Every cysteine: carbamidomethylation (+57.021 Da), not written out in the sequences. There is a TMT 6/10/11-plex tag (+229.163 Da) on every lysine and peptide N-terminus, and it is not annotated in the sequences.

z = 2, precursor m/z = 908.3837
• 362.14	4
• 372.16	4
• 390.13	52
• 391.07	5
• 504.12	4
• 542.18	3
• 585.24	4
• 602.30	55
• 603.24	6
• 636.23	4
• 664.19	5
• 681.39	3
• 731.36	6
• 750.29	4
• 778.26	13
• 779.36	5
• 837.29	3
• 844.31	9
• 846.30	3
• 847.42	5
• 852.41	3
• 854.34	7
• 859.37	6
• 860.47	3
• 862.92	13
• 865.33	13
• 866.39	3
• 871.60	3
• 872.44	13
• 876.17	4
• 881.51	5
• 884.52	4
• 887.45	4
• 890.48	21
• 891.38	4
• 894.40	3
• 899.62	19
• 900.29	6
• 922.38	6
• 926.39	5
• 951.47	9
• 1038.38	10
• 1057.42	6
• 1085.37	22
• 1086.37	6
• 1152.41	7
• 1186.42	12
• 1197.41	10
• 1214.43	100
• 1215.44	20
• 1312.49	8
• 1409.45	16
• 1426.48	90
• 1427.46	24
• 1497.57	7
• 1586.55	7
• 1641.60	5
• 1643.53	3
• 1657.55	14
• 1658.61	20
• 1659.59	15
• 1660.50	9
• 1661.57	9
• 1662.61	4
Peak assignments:
602.30	y(6)
731.36	y(7)
951.47	y(9)
1038.38	y(10)
1152.41	y(11)
1312.49	y(12)
1426.48	y(13)
504.12	b(2)
664.19	b(3)
778.26	b(4)
865.33	b(5)
922.38	b(6)
1085.37	b(7)
1214.43	b(8)
1497.57	b(11)
1641.60	b(13)
372.16	y(4)-18
585.24	y(6)-17
847.42	b(5)-18
1197.41	b(8)-17
362.14	a(1)
636.23	a(3)
750.29	a(4)
837.29	a(5)
1057.42	a(7)
1186.42	a(8)
390.13	y(4) or b(1)
1409.45	b(10)-17 or y(13)-17
899.62	precursor-18^2+
603.24	y(6) 13C
779.36	b(4) 13C
866.39	b(5) 13C
1086.37	b(7) 13C
1215.44	b(8) 13C
1427.46	y(13) 13C
Peptide candidates:
#1 CNCNSGYEPDASGR (high, 99%)
Elemental formula: C68[13C]4H111N22[15N]O28S2
Calculated monoisotopic mass: 1814.7515 Da
Precursor error: +0.7 ppm
Bonds covered: 10 of 13
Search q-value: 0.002
From protein: Fibrillin-2 (Fbn2, Q61555)
Species: Mus musculus
Neutral mass: 1814.753 Da
Order not shown by the fragments: P9-A11, S12-G13

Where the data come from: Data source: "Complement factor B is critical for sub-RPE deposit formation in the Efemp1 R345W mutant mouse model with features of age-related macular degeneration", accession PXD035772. Species of origin: Mus musculus. Cleaved with trypsin. The instrument in this experiment was Orbitrap Fusion Lumos; ions were fragmented by CID. Fragments were measured at unit resolution, so match them within 0.5 m/z.